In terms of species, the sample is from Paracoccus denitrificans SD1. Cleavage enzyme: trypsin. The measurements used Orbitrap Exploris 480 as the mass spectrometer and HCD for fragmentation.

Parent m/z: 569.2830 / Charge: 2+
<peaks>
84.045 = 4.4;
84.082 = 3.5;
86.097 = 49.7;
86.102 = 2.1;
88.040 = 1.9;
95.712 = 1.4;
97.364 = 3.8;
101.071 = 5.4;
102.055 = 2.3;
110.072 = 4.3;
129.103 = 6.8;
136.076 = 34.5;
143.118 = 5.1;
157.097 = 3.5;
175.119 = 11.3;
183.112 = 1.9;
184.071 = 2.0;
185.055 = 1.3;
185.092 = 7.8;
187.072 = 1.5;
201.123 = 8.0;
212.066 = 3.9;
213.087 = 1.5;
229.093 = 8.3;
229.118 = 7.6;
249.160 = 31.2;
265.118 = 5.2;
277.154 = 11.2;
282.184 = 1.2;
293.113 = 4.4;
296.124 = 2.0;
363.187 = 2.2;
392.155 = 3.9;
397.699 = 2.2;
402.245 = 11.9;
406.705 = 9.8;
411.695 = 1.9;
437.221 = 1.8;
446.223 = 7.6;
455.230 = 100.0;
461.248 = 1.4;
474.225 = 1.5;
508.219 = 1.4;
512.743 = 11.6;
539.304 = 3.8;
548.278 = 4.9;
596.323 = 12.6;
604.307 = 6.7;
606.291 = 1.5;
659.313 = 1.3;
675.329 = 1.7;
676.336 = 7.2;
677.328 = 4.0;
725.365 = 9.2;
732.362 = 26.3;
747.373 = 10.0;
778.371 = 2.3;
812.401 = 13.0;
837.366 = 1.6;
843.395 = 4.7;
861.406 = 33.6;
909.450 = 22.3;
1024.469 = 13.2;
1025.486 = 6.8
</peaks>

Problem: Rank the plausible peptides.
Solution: IDPSEGHGLGR (very high, 99%)

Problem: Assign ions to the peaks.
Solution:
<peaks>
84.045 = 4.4 immonium E-H2O;
84.082 = 3.5 unassigned;
86.097 = 49.7 immonium L/I;
86.102 = 2.1 unassigned;
88.040 = 1.9 immonium D;
95.712 = 1.4 unassigned;
97.364 = 3.8 unassigned;
101.071 = 5.4 unassigned;
102.055 = 2.3 immonium E;
110.072 = 4.3 immonium H;
129.103 = 6.8 unassigned;
136.076 = 34.5 unassigned;
143.118 = 5.1 unassigned;
157.097 = 3.5 int. PS-CO;
175.119 = 11.3 y1;
183.112 = 1.9 unassigned;
184.071 = 2.0 unassigned;
185.055 = 1.3 unassigned;
185.092 = 7.8 int. PS;
187.072 = 1.5 int. EG;
201.123 = 8.0 a2;
212.066 = 3.9 unassigned;
213.087 = 1.5 int. DP;
229.093 = 8.3 unassigned;
229.118 = 7.6 b2;
249.160 = 31.2 unassigned;
265.118 = 5.2 unassigned;
277.154 = 11.2 unassigned;
282.184 = 1.2 unassigned;
293.113 = 4.4 unassigned;
296.124 = 2.0 unassigned;
363.187 = 2.2 y7(2+);
392.155 = 3.9 unassigned;
397.699 = 2.2 y8-H2O(2+);
402.245 = 11.9 y4;
406.705 = 9.8 y8(2+);
411.695 = 1.9 unassigned;
437.221 = 1.8 unassigned;
446.223 = 7.6 y9-H2O(2+);
455.230 = 100.0 y9(2+);
461.248 = 1.4 unassigned;
474.225 = 1.5 unassigned;
508.219 = 1.4 unassigned;
512.743 = 11.6 y10(2+);
539.304 = 3.8 y5;
548.278 = 4.9 unassigned;
596.323 = 12.6 y6;
604.307 = 6.7 unassigned;
606.291 = 1.5 unassigned;
659.313 = 1.3 unassigned;
675.329 = 1.7 unassigned;
676.336 = 7.2 unassigned;
677.328 = 4.0 unassigned;
725.365 = 9.2 y7;
732.362 = 26.3 unassigned;
747.373 = 10.0 unassigned;
778.371 = 2.3 unassigned;
812.401 = 13.0 y8;
837.366 = 1.6 unassigned;
843.395 = 4.7 unassigned;
861.406 = 33.6 unassigned;
909.450 = 22.3 y9;
1024.469 = 13.2 y10;
1025.486 = 6.8 unassigned
</peaks>

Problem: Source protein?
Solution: Cob(II)yrinic acid a,c-diamide reductase (Pden_2527, A1B520), residues 111 to 121.

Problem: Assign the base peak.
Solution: m/z 455.230, ion y9(2+), the last 9 residues (PSEGHGLGR), charge 2+.

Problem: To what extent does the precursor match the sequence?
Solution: With a calculated m/z of 569.2860, the error comes to -5.3 ppm.

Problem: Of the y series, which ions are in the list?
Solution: y1, y4, y5, y6, y7, y8, y9 and y10.